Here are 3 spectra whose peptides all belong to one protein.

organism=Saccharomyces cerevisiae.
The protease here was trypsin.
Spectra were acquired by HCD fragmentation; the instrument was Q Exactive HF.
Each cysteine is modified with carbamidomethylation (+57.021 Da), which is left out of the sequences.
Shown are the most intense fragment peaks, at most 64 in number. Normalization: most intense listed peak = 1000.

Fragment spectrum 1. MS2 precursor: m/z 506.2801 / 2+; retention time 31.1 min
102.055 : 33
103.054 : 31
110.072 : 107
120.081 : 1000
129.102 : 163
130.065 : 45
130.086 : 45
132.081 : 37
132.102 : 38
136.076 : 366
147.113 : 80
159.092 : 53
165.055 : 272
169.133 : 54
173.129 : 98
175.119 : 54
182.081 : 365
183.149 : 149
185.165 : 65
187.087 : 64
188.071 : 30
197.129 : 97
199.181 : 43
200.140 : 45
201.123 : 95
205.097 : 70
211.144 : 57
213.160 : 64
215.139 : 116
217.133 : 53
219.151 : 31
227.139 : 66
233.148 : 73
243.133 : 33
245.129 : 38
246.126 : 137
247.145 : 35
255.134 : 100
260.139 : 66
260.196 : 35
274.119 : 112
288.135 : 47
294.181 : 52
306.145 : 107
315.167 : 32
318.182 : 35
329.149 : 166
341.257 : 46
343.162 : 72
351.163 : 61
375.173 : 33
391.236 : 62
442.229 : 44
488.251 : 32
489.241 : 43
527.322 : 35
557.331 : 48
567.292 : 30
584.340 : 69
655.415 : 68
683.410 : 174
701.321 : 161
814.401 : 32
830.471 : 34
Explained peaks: 182.08 is y1; 329.15 is y2; 341.26 is b3; 527.32 is b5; 584.34 is b6; 683.41 is b7; 830.47 is b8; 655.42 is a7; 343.16 is VADG internal; 120.08 is Imm-F; 136.08 is Imm-Y
Hits: {"KLVADGVFY": "98%"}

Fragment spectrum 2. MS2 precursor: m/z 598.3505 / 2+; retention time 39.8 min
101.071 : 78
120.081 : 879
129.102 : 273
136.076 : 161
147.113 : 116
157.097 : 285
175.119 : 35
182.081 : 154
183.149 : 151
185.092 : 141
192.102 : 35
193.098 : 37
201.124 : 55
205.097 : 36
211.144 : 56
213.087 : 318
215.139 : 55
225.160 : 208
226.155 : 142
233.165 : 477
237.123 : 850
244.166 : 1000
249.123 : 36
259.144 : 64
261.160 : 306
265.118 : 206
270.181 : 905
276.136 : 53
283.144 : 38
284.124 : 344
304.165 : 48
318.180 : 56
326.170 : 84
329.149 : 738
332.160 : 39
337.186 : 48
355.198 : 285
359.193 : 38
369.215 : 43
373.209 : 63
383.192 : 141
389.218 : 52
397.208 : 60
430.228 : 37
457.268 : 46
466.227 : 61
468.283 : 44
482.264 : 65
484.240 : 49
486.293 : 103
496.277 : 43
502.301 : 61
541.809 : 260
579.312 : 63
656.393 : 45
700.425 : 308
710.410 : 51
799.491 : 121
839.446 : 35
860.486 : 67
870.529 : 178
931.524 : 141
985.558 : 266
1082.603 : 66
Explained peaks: 147.11 is y1; 244.17 is y2; 373.21 is y3; 486.29 is y4; 700.43 is y6; 799.49 is y7; 870.53 is y8; 985.56 is y9; 1082.60 is y10; 541.81 is y10^2+; 211.14 is b2; 326.17 is b3; 397.21 is b4; 496.28 is b5; 710.41 is b7; 129.10 is y1-H2O; 226.16 is y2-H2O; 355.20 is y3-H2O; 468.28 is y4-H2O; 579.31 is b6-H2O; 183.15 is a2; 369.22 is a4; 284.12 is PDA internal; 383.19 is PDAV internal; 457.27 is TIIE internal; 484.24 is PDAVT internal
Hits: {"LPDAVTIIEPK": "99%"}

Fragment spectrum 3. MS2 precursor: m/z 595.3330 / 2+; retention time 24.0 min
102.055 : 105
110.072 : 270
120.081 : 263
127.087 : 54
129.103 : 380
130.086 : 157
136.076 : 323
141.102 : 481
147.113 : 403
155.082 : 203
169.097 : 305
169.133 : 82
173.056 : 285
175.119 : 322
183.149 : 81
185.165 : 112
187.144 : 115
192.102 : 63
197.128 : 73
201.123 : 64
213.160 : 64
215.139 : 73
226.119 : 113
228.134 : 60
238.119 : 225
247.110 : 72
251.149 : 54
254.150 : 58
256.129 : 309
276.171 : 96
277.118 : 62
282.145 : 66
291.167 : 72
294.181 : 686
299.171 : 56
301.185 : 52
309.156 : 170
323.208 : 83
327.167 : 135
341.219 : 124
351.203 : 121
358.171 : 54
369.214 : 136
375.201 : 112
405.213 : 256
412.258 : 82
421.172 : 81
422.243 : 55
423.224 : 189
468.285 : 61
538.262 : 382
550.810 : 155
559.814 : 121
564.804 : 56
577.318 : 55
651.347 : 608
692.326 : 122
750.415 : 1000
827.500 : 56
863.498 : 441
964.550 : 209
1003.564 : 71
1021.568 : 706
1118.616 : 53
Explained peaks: 175.12 is y1; 375.20 is y3; 538.26 is y4; 651.35 is y5; 750.42 is y6; 863.50 is y7; 964.55 is y8; 1021.57 is y9; 1118.62 is y10; 559.81 is y10^2+; 169.10 is b2; 226.12 is b3; 327.17 is b4; 358.17 is y3-NH3; 1003.56 is y9-H2O; 550.81 is y10-H2O^2+; 309.16 is b4-H2O; 422.24 is b5-H2O; 141.10 is a2; 299.17 is a4; 127.09 is PG-CO internal; 155.08 is PG internal; 185.17 is IV-CO internal; 187.14 is TI-CO internal; 197.13 is TI-H2O internal; 213.16 is IV internal; 215.14 is TI internal; 238.12 is PGT-H2O internal; 256.13 is PGT internal; 369.21 is PGTI internal; 468.29 is PGTIV internal; 102.06 is Imm-E; 136.08 is Imm-Y
Hits: {"APGTIVLYAER": "99%"}

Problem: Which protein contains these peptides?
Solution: Small ribosomal subunit protein uS3 (RPS3, P05750).

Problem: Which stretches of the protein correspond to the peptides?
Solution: KLVADGVFY (10-18), APGTIVLYAER (80-90), LPDAVTIIEPK (202-212).

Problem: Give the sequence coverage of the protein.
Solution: In residues: 31 of 240, or 13%.